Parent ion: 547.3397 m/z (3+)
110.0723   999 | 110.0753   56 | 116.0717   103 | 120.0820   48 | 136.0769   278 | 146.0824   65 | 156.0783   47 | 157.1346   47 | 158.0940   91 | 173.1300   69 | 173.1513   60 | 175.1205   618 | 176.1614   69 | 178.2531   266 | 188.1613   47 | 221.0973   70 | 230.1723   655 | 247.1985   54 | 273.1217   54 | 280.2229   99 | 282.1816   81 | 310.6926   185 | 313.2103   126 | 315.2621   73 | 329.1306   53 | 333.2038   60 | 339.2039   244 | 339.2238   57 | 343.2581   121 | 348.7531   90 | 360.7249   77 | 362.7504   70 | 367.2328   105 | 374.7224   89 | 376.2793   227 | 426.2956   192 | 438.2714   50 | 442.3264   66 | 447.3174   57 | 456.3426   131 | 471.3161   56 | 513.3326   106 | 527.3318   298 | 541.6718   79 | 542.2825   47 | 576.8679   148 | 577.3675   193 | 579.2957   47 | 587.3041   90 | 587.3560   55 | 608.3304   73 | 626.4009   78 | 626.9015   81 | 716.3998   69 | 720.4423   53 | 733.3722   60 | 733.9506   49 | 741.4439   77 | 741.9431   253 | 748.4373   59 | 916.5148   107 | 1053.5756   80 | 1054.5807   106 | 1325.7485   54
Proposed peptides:
1) [+229.1629]-K[+229.1629]HSIEVVVDR	0.99
Mass error: +9.1 ppm
Matched intensity: 43%
Taxon: Desulfitobacterium hafniense
Precursor neutral mass: 1638.997 Da
Order taken from the database: S3-I4, V8-D9
Peaks accounted for: 110.0723 imm H; 230.1723 intact tag; 175.1205 y1; 527.3318 b5 2+; 577.3675 b6 2+ M+1; 576.8679 b6 2+; 916.5148 y8; 158.0940 y1-NH3; 626.9015 b7 2+ M+1; 1053.5756 y9; 626.4009 b7 2+; 362.7504 b2 2+; 716.3998 y6; 587.3560 y5; 273.1217 y2-NH3

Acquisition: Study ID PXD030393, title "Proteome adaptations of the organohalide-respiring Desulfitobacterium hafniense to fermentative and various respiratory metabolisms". Source species: Desulfitobacterium hafniense DCB-2. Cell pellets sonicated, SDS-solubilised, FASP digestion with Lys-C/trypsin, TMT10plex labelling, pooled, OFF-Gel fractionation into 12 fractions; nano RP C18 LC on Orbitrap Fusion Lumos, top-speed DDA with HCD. Sample details: strain: DCB-2; material: cells; extract: OFF-Gel peptide fraction; fraction: 09. The peptides come from proteins digested with trypsin. The fragmentation method was HCD, and the measurements were made on Orbitrap Fusion Lumos.